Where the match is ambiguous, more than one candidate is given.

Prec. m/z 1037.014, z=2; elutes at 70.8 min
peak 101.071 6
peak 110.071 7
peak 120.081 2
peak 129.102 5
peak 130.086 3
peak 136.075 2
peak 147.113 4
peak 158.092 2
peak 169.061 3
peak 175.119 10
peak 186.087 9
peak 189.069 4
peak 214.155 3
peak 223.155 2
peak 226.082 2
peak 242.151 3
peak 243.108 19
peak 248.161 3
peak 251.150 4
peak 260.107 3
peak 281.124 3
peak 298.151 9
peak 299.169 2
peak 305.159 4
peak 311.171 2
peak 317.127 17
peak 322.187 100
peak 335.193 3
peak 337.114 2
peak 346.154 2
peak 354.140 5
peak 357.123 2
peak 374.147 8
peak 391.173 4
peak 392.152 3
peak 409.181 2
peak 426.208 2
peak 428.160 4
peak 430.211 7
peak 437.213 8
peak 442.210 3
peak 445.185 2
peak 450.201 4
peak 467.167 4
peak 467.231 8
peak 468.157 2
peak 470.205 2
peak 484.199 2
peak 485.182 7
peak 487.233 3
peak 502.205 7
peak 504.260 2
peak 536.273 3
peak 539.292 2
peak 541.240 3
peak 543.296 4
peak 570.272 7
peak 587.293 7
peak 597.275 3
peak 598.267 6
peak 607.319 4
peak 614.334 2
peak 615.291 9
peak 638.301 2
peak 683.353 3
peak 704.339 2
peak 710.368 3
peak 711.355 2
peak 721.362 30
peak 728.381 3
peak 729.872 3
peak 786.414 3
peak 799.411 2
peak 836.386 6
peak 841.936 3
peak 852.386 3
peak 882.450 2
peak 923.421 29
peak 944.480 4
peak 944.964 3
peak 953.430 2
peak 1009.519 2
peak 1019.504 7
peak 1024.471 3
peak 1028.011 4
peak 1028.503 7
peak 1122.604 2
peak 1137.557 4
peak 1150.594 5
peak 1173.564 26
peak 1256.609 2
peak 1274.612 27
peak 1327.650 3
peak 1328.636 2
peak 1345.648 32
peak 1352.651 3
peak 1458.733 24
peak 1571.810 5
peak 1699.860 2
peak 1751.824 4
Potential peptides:
  GQGMQILATHLSDNAVDFR, probability 0.99
Mods: none; Backbone bonds with an ion: 16 of 18; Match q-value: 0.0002
Assignments: 101.071 Q immonium | 110.071 H immonium | 120.081 F immonium | 158.092 a2 | 169.061 b2-NH3 | 175.119 y1 | 186.087 b2 | 189.069 int GM | 214.155 int QI-CO | 223.155 int HL-CO | 226.082 b3-NH3 | 242.151 int QI | 243.108 b3 | 251.150 int HL | 260.107 int MQ | 305.159 y2-NH3 | 317.127 int QGM | 322.187 y2 | 346.154 a4 | 357.123 b4-NH3 | 374.147 b4 | 430.211 int GMQI | 437.213 y3 | 445.185 int QGMQ | 484.199 b5-H2O | 485.182 b5-NH3 | 502.205 b5 | 536.273 y4 | 587.293 y10++ | 597.275 b6-H2O | 598.267 b6-NH3 | 607.319 y5 | 615.291 b6 | 704.339 y6-NH3 | 710.368 b7-H2O | 711.355 b7-NH3 | 721.362 y6 | 728.381 b7 | 729.872 y13++ | 786.414 y14++ | 799.411 b8 | 836.386 y7 | 841.936 y15-NH3++ | 882.450 b9-H2O | 923.421 y8 | 944.480 y17++ | 1019.504 b10-H2O | 1028.011 precursor-H2O++ | 1028.503 precursor-NH3++ | 1122.604 a11 | 1150.594 b11 | 1173.564 y10 | 1256.609 y11-H2O | 1274.612 y11 | 1327.650 y12-H2O | 1328.636 y12-NH3 | 1345.648 y12 | 1352.651 b13 | 1458.733 y13 | 1571.810 y14 | 1699.860 y15 | 1751.824 b17

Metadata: Digestion of the proteins employed trypsin. The instrument was Q Exactive HF, and the fragmentation method was HCD.